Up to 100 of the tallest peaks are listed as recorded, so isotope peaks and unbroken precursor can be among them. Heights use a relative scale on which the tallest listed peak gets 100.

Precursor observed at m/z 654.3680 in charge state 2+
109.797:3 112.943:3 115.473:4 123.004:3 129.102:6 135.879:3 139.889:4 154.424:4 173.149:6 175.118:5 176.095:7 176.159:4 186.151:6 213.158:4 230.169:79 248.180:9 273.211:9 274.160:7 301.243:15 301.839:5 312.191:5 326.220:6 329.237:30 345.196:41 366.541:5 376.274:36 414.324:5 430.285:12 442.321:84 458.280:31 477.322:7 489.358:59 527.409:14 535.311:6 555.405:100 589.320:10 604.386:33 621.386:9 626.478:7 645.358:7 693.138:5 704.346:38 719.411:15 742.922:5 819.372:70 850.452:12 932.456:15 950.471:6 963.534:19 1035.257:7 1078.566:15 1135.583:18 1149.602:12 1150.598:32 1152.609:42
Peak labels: [(376.274, "y1+ +K(+229.16)"), (489.358, "y2+ +L"), (604.386, "y3+ +D"), (719.411, "y4+ +D"), (850.452, "y5+ +M"), (963.534, "y6+ +L"), (345.196, "b1+ +(+229.16)-D"), (458.280, "b2+ +L"), (589.320, "b3+ +M"), (704.346, "b4+ +D"), (819.372, "b5+ +D"), (932.456, "b6+ +L"), (430.285, "a2+"), (645.358, "precursor-H2O++"), (230.169, "intact tag")]
Interpretation: (+229.16)-DLMDDLK(+229.16) (almost certain, 99%)
Modifications: a TMT 6/10/11-plex tag on the N-terminus and a TMT 6/10/11-plex tag on K7
Calculated mass: 1306.7208 Da
Precursor error: +0.5 ppm
Bond coverage: 6 of 6
Source protein: Annexin A4 (ANXA4, P50994)
Position in protein: 63-69
Measured neutral mass: 1306.721 Da

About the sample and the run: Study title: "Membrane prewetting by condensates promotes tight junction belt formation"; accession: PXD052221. Sample species: Canis lupus familiaris. Sample details: strain: MDCK-II. Protein cleavage by trypsin. MS used: Orbitrap Fusion Lumos.